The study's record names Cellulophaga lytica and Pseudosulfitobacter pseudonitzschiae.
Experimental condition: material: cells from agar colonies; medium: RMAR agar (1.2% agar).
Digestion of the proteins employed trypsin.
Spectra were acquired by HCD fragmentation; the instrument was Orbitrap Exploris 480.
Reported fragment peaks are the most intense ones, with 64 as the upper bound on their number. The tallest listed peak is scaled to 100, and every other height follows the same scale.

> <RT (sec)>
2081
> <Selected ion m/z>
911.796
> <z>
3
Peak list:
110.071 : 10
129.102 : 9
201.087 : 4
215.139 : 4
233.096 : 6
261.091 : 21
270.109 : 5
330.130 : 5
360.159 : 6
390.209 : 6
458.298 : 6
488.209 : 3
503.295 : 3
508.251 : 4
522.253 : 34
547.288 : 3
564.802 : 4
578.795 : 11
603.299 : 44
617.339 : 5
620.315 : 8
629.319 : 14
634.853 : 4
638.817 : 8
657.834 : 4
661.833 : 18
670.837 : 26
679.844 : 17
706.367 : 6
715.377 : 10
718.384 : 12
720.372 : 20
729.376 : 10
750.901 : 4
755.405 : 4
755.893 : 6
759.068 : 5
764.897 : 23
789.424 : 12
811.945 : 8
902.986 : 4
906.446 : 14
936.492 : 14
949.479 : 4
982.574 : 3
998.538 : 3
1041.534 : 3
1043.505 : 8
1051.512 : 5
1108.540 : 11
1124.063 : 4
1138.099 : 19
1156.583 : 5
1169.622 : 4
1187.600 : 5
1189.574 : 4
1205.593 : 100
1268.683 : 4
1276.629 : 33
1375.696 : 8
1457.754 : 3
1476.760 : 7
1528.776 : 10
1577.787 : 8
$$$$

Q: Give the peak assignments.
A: 390.209 [y4], 503.295 [y5], 617.339 [y6], 718.384 [y7], 789.424 [y8], 936.492 [y9], 1051.512 [y10], 1108.540 [y11], 1205.593 [y12], 603.299 [y12 2+], 1276.629 [y13], 638.817 [y13 2+], 1375.696 [y14], 1577.787 [y16], 261.091 [b2], 360.159 [b3], 906.446 [b8], 1043.505 [b9], 522.253 [b9 2+], 1156.583 [b10], 578.795 [b10 2+], 629.319 [b11 2+], 679.844 [b12 2+], 1457.754 [b13], 729.376 [b13 2+], 1528.776 [b14], 764.897 [b14 2+], 620.315 [b11-H2O 2+], 670.837 [b12-H2O 2+], 720.372 [b13-H2O 2+], 755.893 [b14-H2O 2+], 233.096 [a2], 215.139 [IT internal], 270.109 [PGD internal], 110.071 [Imm-H]

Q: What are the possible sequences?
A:
1. MEVKDFGVHITTVAPGDFATNIASGR, probability 99%

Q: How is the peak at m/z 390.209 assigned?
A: Ion y4 is the peak at m/z 390.209: the last 4 residues (ASGR), charge 1+.

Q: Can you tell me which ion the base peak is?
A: Ion y12 is the peak at m/z 1205.593: the last 12 residues (PGDFATNIASGR), charge 1+.